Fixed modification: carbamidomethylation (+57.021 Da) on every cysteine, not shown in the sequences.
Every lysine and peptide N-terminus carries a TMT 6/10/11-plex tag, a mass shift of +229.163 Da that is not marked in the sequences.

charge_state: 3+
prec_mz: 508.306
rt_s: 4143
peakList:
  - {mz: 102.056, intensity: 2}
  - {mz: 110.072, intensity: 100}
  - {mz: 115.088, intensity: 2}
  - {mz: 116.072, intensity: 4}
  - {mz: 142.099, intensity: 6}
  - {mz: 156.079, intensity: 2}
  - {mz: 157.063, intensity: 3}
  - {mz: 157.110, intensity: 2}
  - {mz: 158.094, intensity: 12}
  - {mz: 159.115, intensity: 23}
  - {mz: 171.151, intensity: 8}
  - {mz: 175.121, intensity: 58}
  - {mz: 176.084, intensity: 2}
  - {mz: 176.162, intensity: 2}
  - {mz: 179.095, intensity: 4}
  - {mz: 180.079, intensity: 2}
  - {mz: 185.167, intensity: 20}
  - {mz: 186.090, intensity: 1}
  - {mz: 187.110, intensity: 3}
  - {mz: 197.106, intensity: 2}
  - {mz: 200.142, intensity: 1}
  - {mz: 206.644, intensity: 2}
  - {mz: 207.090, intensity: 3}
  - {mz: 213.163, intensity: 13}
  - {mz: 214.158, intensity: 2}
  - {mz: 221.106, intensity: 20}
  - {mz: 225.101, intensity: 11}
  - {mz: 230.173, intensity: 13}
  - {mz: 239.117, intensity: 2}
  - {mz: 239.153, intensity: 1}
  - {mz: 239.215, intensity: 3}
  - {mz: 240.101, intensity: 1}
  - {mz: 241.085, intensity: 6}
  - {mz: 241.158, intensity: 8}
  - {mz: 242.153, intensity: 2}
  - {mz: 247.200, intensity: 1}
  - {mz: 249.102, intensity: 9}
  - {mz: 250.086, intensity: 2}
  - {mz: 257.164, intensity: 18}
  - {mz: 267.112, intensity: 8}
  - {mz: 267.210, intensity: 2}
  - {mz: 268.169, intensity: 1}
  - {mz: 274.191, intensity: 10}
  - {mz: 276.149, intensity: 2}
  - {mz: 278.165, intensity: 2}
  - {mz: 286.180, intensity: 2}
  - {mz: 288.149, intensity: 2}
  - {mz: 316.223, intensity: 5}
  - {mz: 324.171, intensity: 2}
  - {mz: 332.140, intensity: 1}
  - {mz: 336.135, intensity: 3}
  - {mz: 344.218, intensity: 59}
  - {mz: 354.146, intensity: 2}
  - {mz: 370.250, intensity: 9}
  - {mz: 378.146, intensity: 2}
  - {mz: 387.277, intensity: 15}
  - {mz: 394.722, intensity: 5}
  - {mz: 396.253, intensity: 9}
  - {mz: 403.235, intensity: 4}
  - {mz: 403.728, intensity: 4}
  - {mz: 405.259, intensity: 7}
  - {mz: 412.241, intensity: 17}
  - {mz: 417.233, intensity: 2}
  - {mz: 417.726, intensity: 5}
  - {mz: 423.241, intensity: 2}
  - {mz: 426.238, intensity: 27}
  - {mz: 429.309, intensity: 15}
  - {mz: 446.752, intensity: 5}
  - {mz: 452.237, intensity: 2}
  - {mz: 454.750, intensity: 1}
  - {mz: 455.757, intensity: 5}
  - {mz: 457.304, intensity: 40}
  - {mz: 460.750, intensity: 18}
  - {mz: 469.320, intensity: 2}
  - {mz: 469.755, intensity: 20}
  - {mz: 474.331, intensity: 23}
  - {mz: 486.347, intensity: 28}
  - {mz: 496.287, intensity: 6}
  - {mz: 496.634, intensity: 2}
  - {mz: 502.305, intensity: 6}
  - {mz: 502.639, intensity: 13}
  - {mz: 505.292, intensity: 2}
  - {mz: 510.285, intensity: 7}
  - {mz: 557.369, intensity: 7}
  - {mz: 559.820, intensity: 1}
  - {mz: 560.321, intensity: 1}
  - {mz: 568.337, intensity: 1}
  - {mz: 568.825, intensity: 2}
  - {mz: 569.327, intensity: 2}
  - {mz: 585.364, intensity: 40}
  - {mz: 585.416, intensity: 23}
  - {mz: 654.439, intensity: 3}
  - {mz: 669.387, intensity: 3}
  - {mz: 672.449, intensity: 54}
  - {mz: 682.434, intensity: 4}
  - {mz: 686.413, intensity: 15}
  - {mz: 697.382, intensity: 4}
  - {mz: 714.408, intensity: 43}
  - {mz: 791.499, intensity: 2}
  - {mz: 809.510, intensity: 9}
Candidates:
* NLQEHSVVLVR, 0.99
Elemental formula: C64[13C]4H116N19[15N]O19
Calculated mass: 1521.8830 Da
Share of listed intensity explained: 81%
Cleavages seen: 10 of 10
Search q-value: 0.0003
Protein: Small ribosomal subunit protein uS12 (rpsL, B8G1W1)
Protein's organism: Desulfitobacterium hafniense
Observed mass: 1521.896 Da
Peptide ends: one end was not made by the enzyme
Residues whose order the peaks leave open: none
Annotation:
ion	m/z
y1	175.121
y2	274.191
y3	387.277
y4	486.347
y5	585.416
y6	672.449
y7	809.510
y7^2	405.259
b1	344.218
b2	457.304
b3	585.364
b4	714.408
b5^2	426.238
b6^2	469.755
b8^2	568.825
y1-H2O	157.110
y1-NH3	158.094
y2-NH3	257.164
y3-NH3	370.250
y4-NH3	469.320
y6-H2O	654.439
y7-H2O	791.499
y7-H2O^2	396.253
b3-NH3	568.337
b4-NH3	697.382
b5-H2O^2	417.233
b5-NH3^2	417.726
b6-H2O^2	460.750
b7-H2O^2	510.285
b8-H2O^2	559.820
a1	316.223
a2	429.309
a3	557.369
a4	686.413
p-H2O^3	502.305
int SV-CO	159.115
int VL-CO	185.167
int SV	187.110
int HS-CO	197.106
int HS-H2O	207.090
int VL	213.163
int LQ-CO	214.158
int HS	225.101
int EH-CO	239.117
int LQ	242.153
int EH-H2O	249.102
int EH	267.112
int SVV-H2O	268.169
int SVV	286.180
int HSV	324.171
int EHS-H2O	336.135
int EHS	354.146
int HSVV	423.241
imm. E	102.056
imm. H	110.072
cleaved tag	230.173
b8-H2O^2 iso1	560.321
b8^2 iso1	569.327

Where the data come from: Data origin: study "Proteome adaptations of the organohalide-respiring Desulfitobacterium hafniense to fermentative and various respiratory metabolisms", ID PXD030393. This sample is of Desulfitobacterium hafniense DCB-2 origin. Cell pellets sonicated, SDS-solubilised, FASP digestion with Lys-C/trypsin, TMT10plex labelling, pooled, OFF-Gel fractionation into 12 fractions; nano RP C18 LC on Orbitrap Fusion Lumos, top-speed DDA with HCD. Enzymatic digestion was performed using trypsin. How were the spectra acquired? On Orbitrap Fusion Lumos, using HCD.